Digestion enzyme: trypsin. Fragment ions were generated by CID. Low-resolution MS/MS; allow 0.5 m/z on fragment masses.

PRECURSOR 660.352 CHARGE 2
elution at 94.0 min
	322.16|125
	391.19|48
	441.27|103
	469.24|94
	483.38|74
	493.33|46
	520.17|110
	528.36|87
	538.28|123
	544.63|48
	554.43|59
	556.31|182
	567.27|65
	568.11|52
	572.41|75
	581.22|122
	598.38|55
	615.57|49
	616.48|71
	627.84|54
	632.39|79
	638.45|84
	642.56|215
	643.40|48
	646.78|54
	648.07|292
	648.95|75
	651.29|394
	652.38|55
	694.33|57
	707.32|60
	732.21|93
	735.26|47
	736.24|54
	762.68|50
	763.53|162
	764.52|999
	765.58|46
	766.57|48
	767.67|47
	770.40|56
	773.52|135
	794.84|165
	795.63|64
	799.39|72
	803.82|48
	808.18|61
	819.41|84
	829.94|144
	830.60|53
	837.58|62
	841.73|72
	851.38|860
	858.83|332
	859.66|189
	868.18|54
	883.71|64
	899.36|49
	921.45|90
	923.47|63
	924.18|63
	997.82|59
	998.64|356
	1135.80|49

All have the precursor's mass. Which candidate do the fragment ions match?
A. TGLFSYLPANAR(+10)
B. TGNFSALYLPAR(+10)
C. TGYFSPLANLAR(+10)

Option C. How many b and y ions does each candidate match? 5 for A, 2 for B and 12 for C.

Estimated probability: 0.99
Annotation: 764.52 (y7), 851.38 (y8), 651.29 (prec-H2O++), 998.64 (y9), 556.31 (b5), 322.16 (b3), 538.28 (b5-H2O), 581.22 (y10++), 441.27 (a4), 469.24 (b4), 528.36 (a5), 819.41 (b8-H2O), 483.38 (y4), 923.47 (a9), 837.58 (b8), 554.43 (y5), 766.57 (b7), 765.58 (y7 isotope)